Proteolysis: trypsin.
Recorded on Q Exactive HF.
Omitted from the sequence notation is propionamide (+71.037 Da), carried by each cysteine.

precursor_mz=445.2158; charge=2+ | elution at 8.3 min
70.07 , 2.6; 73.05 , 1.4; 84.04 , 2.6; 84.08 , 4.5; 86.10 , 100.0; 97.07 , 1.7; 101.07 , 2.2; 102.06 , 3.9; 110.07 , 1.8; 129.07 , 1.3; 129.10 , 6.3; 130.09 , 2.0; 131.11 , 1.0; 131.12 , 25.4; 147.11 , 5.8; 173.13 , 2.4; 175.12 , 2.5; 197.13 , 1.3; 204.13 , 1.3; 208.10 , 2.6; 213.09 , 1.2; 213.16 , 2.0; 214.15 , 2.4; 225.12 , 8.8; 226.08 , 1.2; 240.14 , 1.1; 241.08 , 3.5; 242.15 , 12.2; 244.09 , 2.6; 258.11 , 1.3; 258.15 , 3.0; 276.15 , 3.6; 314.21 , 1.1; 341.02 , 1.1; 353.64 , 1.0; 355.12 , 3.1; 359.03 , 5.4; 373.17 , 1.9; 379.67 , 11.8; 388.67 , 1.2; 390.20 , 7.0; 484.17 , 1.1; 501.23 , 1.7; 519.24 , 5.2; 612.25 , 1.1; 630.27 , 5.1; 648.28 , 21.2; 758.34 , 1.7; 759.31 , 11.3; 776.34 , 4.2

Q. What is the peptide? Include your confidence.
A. {"LQEENEK": "99%"}

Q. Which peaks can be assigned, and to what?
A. y1 at 147.11 | y2 at 276.15 | y3 at 390.20 | y4 at 519.24 | y5 at 648.28 | y6 at 776.34 | y6^2 at 388.67 | b2 at 242.15 | y1-H2O at 129.10 | y1-NH3 at 130.09 | y2-H2O at 258.15 | y3-NH3 at 373.17 | y4-H2O at 501.23 | y5-H2O at 630.27 | y6-H2O at 758.34 | y6-NH3 at 759.31 | y6-H2O^2 at 379.67 | b2-NH3 at 225.12 | a2 at 214.15 | internal-EN-H2O at 226.08 | internal-EN at 244.09 | imm. E-H2O at 84.04 | imm. K-NH3 at 84.08 | imm. L/I at 86.10 | imm. Q at 101.07 | imm. E at 102.06

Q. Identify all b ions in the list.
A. b2.

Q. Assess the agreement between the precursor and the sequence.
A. The error is -2.1 ppm relative to the theoretical m/z of 445.2167.